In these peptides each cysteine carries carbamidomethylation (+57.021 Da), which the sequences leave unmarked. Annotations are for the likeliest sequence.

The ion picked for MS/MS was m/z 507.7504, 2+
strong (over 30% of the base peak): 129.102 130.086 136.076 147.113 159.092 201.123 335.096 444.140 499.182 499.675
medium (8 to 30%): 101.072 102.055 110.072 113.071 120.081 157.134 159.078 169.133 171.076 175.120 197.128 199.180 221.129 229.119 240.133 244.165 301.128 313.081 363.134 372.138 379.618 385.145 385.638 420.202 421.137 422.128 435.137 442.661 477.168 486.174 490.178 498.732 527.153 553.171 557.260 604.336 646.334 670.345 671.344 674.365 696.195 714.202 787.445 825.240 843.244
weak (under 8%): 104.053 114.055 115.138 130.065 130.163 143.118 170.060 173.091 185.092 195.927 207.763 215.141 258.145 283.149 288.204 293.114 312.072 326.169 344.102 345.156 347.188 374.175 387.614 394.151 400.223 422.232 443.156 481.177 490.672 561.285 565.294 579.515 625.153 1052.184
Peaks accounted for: y1 +R = 175.120 | y3 +NM = 420.202 | y4 +H = 557.260 | y5 +L = 670.345 | b2 +TG = 159.078 | b3 +W = 345.156 | imm. M = 104.053 | imm. H = 110.072 | imm. W = 159.092
First choice: TGWLHNMR
Probability correct: 60%

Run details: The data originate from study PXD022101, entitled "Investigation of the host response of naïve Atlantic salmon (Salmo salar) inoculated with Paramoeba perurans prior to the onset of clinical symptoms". Species sampled: Salmo salar. Recorded for this sample: material: blood serum. Protein digestion was performed with trypsin. Spectra were acquired by HCD fragmentation; the instrument was Q Exactive.